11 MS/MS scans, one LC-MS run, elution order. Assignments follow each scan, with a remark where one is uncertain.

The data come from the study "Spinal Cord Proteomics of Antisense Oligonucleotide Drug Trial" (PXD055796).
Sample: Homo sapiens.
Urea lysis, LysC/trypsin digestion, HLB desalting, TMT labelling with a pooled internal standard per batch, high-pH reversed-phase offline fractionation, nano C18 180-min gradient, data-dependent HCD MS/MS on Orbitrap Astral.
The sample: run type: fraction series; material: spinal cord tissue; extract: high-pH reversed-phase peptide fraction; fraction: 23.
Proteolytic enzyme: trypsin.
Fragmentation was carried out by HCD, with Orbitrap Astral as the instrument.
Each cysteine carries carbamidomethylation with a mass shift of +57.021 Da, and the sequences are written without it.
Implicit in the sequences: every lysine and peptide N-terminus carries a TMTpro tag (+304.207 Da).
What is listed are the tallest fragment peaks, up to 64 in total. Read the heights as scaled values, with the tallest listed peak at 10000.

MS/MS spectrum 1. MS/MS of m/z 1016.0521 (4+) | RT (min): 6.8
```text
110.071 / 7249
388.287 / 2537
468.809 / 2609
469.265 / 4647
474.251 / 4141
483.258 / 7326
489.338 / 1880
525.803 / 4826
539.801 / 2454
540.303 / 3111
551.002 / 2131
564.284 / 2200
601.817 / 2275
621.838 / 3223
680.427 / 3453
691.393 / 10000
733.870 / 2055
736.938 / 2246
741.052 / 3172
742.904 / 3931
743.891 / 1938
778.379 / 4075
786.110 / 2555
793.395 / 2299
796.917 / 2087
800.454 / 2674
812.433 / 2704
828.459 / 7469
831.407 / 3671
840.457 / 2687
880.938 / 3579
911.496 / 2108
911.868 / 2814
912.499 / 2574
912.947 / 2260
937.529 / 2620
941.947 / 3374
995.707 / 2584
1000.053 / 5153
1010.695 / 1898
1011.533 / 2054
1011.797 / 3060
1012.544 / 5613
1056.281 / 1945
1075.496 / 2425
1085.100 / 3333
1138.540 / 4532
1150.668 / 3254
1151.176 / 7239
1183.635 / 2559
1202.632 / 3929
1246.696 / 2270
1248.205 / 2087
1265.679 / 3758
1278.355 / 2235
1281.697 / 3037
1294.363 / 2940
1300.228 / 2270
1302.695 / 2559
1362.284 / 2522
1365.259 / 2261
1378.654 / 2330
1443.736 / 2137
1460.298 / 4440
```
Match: ALSDHHIYLEGTLLKPNM(ox)VTPGHACTQK at M+1
Posterior probability: 80%
Could also be: ALSDHHIYLEGTLLKP(ox)NMVTPGHACTQK at M+1, 10%
Same sequence; the site is what is uncertain.
From protein: Fructose-bisphosphate aldolase A (ALDOA, P04075); Species: Homo sapiens; Measured neutral mass: 4060.179 Da (M+1 peak)
Interpreted peaks for the first candidate:
m/z 110.071: immonium H
m/z 474.251: b_6-H2O++
m/z 483.258: b_6++
m/z 489.338: b_2
m/z 539.801: b_7++
m/z 540.303: b_7++ isotope
m/z 601.817: y_8++
m/z 680.427: y_3
m/z 691.393: b_4
m/z 800.454: a_5
m/z 812.433: b_12-H2O++
m/z 828.459: b_5
m/z 840.457: y_4
m/z 880.938: y_13++
m/z 911.496: y_5
m/z 912.499: y_5 isotope
m/z 1011.533: parent-NH3++++
m/z 1150.668: b_15++
m/z 1151.176: b_15++ isotope
m/z 1202.632: y_8

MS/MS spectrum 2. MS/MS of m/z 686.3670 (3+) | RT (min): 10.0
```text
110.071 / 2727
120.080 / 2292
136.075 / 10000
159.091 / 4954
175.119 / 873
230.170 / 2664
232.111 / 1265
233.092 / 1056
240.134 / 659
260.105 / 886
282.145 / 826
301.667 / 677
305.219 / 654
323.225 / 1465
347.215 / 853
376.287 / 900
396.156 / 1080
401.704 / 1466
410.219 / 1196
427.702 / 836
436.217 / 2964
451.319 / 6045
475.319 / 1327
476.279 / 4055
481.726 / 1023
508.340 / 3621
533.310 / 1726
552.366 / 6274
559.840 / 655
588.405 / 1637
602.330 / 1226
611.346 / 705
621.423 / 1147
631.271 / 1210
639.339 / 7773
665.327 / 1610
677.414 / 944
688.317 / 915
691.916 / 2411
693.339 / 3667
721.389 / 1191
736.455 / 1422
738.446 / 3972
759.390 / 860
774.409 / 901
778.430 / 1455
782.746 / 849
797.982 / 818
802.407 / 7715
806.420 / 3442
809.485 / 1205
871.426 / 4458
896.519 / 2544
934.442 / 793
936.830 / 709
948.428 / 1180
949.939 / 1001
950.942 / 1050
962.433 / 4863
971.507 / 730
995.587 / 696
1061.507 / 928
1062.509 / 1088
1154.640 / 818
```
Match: GNYYCVVSAWTK at M+1
Posterior probability: 99%
PTMs: only the fixed ones; Bond coverage: 10 of 11; From protein: Prostaglandin F2 receptor negative regulator (PTGFRN, Q9P2B2); Species: Homo sapiens; Measured neutral mass: 2056.079 Da (M+1 peak)
Interpreted peaks:
m/z 136.075: immonium Y
m/z 159.091: immonium W
m/z 232.111: int CV-CO
m/z 260.105: int CV
m/z 451.319: y_1
m/z 476.279: b_2
m/z 552.366: y_2
m/z 611.346: a_3
m/z 639.339: b_3
m/z 738.446: y_3
m/z 774.409: a_4
m/z 802.407: b_4
m/z 809.485: y_4
m/z 896.519: y_5
m/z 934.442: a_5
m/z 962.433: b_5
m/z 995.587: y_6
m/z 1061.507: b_6
m/z 1062.509: b_6 isotope

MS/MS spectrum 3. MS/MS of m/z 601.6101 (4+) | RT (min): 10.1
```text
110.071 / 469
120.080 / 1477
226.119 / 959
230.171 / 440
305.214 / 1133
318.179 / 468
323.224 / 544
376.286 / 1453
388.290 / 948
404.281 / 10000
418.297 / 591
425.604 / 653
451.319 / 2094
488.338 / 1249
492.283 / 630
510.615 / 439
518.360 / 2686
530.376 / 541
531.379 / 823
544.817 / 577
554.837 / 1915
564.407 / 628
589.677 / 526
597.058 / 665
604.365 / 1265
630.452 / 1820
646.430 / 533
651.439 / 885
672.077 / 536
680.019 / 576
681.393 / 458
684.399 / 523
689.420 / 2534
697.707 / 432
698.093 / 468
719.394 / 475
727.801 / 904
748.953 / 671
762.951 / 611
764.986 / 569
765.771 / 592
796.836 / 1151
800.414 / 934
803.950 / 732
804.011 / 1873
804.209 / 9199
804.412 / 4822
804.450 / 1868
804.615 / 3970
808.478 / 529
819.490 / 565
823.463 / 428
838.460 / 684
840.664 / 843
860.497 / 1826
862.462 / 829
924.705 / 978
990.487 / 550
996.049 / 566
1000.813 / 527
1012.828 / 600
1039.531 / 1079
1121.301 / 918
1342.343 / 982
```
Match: KQQDVLGFLEANK at M+1
Posterior probability: 75%
Measured neutral mass: 2402.411 Da (M+1 peak)
Interpreted peaks:
m/z 120.080: immonium F
m/z 305.214: intact tag
m/z 451.319: y_1
m/z 554.837: b_4++
m/z 604.365: b_5++
m/z 689.420: b_7++
m/z 762.951: b_8++
m/z 819.490: b_9++

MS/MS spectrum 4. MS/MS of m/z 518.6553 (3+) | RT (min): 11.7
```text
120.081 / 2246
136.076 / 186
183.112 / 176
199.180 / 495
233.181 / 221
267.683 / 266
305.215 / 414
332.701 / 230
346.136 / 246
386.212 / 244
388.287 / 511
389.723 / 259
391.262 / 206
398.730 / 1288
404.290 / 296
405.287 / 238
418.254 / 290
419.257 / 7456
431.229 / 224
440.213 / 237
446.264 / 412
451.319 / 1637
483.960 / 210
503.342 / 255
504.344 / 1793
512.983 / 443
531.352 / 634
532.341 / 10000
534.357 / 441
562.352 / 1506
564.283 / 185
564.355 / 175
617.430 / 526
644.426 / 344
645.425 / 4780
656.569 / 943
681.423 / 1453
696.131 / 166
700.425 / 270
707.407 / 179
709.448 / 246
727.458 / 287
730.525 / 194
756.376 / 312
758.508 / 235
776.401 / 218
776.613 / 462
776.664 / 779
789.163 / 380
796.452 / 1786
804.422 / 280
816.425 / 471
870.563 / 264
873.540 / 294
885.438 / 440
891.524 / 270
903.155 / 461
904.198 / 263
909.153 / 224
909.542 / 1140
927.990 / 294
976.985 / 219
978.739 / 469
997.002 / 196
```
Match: NILIDFT(-h2o)K
Posterior probability: 90%
PTMs: dehydration on T7; Mass error: -2.1 ppm; Bond coverage: 7 of 7; Measured neutral mass: 1552.944 Da
Interpreted peaks:
m/z 120.081: immonium F
m/z 267.683: y_2++
m/z 305.215: intact tag
m/z 332.701: y_3-NH3++
m/z 389.723: y_4-H2O++
m/z 391.262: a_1
m/z 398.730: y_4++
m/z 419.257: b_1
m/z 446.264: y_5-H2O++
m/z 451.319: y_1
m/z 504.344: a_2
m/z 512.983: parent-NH3+++
m/z 532.341: b_2
m/z 534.357: y_2
m/z 617.430: a_3
m/z 645.425: b_3
m/z 681.423: y_3
m/z 758.508: b_4
m/z 796.452: y_4
m/z 873.540: b_5
m/z 891.524: y_5-H2O
m/z 909.542: y_5

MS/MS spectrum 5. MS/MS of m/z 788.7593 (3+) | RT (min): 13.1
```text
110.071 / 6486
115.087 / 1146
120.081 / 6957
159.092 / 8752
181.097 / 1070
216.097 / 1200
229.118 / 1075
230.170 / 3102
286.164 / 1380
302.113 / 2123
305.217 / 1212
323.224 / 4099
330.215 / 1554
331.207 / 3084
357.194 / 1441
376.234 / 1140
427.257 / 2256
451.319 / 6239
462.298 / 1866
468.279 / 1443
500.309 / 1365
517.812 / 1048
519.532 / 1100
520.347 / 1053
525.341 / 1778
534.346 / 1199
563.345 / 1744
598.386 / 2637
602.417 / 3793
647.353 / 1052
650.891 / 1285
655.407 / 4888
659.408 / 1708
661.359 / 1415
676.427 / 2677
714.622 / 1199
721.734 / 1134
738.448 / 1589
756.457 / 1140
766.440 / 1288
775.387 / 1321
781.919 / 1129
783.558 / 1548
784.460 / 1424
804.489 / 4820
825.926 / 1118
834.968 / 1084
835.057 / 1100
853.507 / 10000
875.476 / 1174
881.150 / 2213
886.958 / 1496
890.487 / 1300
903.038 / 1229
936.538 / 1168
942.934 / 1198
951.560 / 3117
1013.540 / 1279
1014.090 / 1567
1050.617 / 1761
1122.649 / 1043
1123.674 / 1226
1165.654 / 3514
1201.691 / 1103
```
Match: R(cit)TIQFVDWCPTGFK
Posterior probability: 90%
PTMs: citrullination on R1; Mass error: -1.4 ppm; Bond coverage: 13 of 13; Measured neutral mass: 2363.256 Da
Interpreted peaks:
m/z 120.081: immonium F
m/z 159.092: immonium W
m/z 302.113: int DW
m/z 427.257: y_5++
m/z 451.319: y_1
m/z 462.298: b_1
m/z 563.345: b_2
m/z 598.386: y_2
m/z 655.407: y_3
m/z 659.408: b_3-NH3
m/z 676.427: b_3
m/z 738.448: y_4-H2O
m/z 756.457: y_4
m/z 804.489: b_4
m/z 853.507: y_5
m/z 951.560: b_5
m/z 1013.540: y_6
m/z 1050.617: b_6
m/z 1165.654: b_7

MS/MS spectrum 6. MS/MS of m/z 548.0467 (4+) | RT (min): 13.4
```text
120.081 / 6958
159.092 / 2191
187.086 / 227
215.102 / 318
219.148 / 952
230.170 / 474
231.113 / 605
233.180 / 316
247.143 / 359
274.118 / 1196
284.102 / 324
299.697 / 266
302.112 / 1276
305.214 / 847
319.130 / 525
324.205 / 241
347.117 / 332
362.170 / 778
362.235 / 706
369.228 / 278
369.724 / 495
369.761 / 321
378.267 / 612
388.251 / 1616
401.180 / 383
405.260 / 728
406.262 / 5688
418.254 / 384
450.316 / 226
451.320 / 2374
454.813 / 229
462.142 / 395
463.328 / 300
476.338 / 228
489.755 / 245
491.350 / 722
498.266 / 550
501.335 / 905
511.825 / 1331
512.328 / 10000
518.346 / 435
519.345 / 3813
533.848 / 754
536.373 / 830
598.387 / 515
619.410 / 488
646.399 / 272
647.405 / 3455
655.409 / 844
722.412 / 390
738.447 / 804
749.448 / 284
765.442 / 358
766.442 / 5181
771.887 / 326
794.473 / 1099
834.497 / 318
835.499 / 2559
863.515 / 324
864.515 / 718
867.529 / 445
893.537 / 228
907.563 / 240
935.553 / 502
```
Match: TIQFVDWCPT(-h2o)GFK
Posterior probability: 90%
PTMs: dehydration on T10; Mass error: -2.7 ppm; Bond coverage: 11 of 12; Measured neutral mass: 2188.158 Da
Interpreted peaks:
m/z 120.081: immonium F
m/z 159.092: immonium W
m/z 215.102: int VD
m/z 219.148: int FV-CO
m/z 247.143: int FV
m/z 274.118: int DW-CO
m/z 299.697: y_2++
m/z 302.112: int DW
m/z 305.214: intact tag
m/z 347.117: int WC
m/z 362.170: int FVD
m/z 369.724: y_4++
m/z 378.267: a_1
m/z 401.180: int VDW
m/z 406.262: b_1
m/z 418.254: y_5++
m/z 451.320: y_1
m/z 462.142: int DWC
m/z 489.755: y_6-NH3++
m/z 491.350: a_2
m/z 498.266: y_6++
m/z 501.335: b_2-H2O
m/z 519.345: b_2
m/z 598.387: y_2
m/z 619.410: a_3
m/z 647.405: b_3
m/z 655.409: y_3
m/z 738.447: y_4
m/z 771.887: y_10++
m/z 794.473: b_4
m/z 835.499: y_5
m/z 893.537: b_5

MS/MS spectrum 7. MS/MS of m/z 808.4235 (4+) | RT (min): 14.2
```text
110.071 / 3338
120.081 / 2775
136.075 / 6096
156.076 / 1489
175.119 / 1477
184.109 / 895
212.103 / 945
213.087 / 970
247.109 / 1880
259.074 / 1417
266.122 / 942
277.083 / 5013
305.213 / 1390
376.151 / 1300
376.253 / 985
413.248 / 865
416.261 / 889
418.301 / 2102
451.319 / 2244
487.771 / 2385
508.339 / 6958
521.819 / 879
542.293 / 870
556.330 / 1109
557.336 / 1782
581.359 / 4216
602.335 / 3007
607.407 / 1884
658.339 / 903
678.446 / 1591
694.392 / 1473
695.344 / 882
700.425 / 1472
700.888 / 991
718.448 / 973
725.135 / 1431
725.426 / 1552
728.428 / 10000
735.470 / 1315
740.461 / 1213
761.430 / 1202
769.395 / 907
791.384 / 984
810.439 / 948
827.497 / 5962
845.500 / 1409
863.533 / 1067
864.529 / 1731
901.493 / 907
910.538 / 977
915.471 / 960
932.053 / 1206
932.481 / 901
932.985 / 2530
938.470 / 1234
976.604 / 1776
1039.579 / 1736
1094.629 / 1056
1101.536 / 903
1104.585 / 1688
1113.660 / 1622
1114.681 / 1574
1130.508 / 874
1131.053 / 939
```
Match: LYFVM(ox)EYVNGGDLMYHIQQVGK at M+2
Posterior probability: 95%
PTMs: oxidation on M5; Bond coverage: 12 of 21; From protein: Protein kinase C alpha type (PRKCA, P17252); Species: Homo sapiens; Measured neutral mass: 3229.665 Da (M+2 peak)
Interpreted peaks:
m/z 110.071: immonium H
m/z 120.081: immonium F
m/z 136.075: immonium Y
m/z 247.109: int VM(ox)
m/z 259.074: int M(ox)E-H2O
m/z 277.083: int M(ox)E
m/z 305.213: intact tag
m/z 376.151: int VM(ox)E
m/z 418.301: b_1
m/z 451.319: y_1
m/z 508.339: y_2
m/z 557.336: y_7++
m/z 581.359: b_2
m/z 607.407: y_3
m/z 700.425: a_3
m/z 718.448: y_4-NH3
m/z 728.428: b_3
m/z 735.470: y_4
m/z 827.497: b_4
m/z 863.533: y_5
m/z 864.529: y_5 isotope
m/z 910.538: b_5-CH4SO
m/z 932.481: y_14++
m/z 932.985: y_14++ isotope
m/z 976.604: y_6
m/z 1039.579: b_6-CH4SO
m/z 1113.660: y_7

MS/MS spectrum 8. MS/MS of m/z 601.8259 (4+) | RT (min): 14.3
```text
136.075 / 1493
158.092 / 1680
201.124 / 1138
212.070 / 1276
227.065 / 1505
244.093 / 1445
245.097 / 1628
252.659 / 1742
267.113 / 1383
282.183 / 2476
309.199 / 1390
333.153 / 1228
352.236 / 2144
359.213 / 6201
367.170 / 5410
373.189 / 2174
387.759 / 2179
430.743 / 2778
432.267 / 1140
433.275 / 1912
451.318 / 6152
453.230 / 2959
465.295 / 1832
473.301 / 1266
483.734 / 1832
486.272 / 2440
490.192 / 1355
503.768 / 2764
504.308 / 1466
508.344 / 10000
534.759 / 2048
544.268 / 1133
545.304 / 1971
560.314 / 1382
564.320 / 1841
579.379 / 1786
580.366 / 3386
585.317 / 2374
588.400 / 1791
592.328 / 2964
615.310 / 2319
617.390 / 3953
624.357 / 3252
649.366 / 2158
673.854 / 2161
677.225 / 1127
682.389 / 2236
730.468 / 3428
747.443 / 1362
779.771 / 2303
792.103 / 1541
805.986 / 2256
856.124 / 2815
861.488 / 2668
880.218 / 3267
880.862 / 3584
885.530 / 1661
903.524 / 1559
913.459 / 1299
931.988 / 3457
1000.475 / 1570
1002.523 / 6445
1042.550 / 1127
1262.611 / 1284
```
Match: QALQDLLSEYMNNAGK at M+1
Posterior probability: 90%
PTMs: only the fixed ones; Bond coverage: 6 of 15; From protein: Catenin alpha-3 (CTNNA3, Q9UI47); Species: Homo sapiens; Measured neutral mass: 2403.274 Da (M+1 peak)
Interpreted peaks:
m/z 136.075: immonium Y
m/z 433.275: b_1
m/z 451.318: y_1
m/z 504.308: b_2
m/z 508.344: y_2
m/z 579.379: y_3
m/z 617.390: b_3

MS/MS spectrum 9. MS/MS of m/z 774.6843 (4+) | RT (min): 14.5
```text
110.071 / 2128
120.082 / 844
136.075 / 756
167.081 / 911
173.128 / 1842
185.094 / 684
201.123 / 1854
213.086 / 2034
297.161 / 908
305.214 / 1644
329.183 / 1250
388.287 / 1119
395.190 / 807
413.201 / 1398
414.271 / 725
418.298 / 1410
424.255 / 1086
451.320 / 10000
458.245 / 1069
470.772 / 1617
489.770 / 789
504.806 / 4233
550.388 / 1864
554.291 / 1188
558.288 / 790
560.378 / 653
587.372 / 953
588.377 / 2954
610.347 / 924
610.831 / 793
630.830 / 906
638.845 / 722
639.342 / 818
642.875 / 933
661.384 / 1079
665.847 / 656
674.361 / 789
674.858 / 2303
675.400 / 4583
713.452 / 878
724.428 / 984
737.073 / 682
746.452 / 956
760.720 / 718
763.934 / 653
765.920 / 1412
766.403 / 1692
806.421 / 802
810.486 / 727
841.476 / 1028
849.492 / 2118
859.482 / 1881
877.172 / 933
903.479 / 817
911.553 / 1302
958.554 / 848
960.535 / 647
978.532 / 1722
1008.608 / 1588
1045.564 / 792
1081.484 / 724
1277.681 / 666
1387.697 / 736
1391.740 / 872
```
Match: LAADPSVVNLGQGFPDISPPTYVK at M+2
Posterior probability: 90%
PTMs: only the fixed ones; Bond coverage: 10 of 23; From protein: Kynurenine--oxoglutarate transaminase 3 (KYAT3, Q6YP21); Species: Homo sapiens; Measured neutral mass: 3094.708 Da (M+2 peak)
Interpreted peaks:
m/z 120.082: immonium F
m/z 136.075: immonium Y
m/z 305.214: intact tag
m/z 413.201: int PDIS
m/z 418.298: b_1
m/z 451.320: y_1
m/z 504.806: y_6++
m/z 550.388: y_2
m/z 560.378: b_3
m/z 675.400: b_4
m/z 713.452: y_3
m/z 841.476: b_6-H2O
m/z 859.482: b_6
m/z 911.553: y_5
m/z 958.554: b_7
m/z 1008.608: y_6

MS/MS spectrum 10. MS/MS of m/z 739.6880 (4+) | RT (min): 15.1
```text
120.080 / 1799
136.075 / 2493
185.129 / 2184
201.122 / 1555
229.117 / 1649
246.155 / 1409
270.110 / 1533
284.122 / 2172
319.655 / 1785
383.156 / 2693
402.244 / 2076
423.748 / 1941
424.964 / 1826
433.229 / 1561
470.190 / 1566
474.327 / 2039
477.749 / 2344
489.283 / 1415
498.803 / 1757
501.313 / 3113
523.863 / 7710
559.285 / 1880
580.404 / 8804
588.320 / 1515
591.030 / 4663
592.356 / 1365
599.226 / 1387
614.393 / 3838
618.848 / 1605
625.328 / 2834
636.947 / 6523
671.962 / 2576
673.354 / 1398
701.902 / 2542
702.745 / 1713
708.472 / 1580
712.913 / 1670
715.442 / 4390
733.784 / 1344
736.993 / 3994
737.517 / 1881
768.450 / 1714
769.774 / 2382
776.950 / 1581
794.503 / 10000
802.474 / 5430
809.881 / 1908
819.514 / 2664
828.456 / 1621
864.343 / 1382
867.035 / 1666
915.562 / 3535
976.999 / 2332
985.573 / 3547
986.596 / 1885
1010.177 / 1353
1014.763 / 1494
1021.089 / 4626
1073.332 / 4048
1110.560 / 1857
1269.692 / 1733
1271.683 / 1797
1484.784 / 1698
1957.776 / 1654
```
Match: KPLVIIAEDVD(-h2o)GEALSTLVLNR
Posterior probability: 60%
Could also be: KPLVIIAEDVDGE(-h2o)ALSTLVLNR, 30%
Same sequence; the site is what is uncertain.
From protein: 60 kDa heat shock protein, mitochondrial (HSPD1, P10809); Species: Homo sapiens; Measured neutral mass: 2954.723 Da
Interpreted peaks for the first candidate:
m/z 185.129: int IA
m/z 201.122: int LS
m/z 383.156: int VD(-h2o)GE
m/z 402.244: y_3
m/z 474.327: b_3++
m/z 501.313: y_4
m/z 523.863: b_4++
m/z 580.404: b_5++
m/z 614.393: y_5
m/z 636.947: b_6++
m/z 715.442: y_6
m/z 736.993: b_8++
m/z 737.517: b_1
m/z 794.503: b_9++
m/z 802.474: y_7
m/z 915.562: y_8
m/z 985.573: b_13++
m/z 986.596: y_9
m/z 1021.089: b_14++
m/z 1269.692: y_12

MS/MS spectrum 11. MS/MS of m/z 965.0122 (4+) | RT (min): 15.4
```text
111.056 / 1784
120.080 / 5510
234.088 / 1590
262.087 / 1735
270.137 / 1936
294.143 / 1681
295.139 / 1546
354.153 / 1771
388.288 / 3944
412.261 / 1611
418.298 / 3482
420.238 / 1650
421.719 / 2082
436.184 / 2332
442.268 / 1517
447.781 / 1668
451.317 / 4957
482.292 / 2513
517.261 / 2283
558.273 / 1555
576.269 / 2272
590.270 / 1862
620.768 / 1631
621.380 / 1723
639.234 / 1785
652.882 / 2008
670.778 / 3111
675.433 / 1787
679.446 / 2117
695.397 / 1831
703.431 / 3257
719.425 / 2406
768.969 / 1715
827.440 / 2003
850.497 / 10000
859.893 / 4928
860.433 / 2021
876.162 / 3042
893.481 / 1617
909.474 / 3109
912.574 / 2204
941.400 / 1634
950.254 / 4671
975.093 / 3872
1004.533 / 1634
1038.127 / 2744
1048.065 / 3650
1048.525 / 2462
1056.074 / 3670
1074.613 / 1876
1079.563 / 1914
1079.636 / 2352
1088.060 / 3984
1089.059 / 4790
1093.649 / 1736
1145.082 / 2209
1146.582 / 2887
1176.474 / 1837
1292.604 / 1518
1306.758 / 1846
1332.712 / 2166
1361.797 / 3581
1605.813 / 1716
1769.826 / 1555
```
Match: LVGEFLEVTCINPTFICDHPQIM(ox)SPLAK at M+3
Posterior probability: 85%
PTMs: oxidation on M23; Bond coverage: 8 of 27; From protein: Lysine--tRNA ligase (KARS1, Q15046); Species: Homo sapiens; Measured neutral mass: 3856.020 Da (M+3 peak)
Interpreted peaks:
m/z 120.080: immonium F
m/z 418.298: b_1
m/z 451.317: y_1
m/z 652.882: y_9++
m/z 675.433: a_4
m/z 703.431: b_4
m/z 850.497: b_5
m/z 1074.613: b_7-H2O
m/z 1079.563: y_16-NH3++
m/z 1079.636: y_7
m/z 1088.060: y_16++
m/z 1145.082: y_17++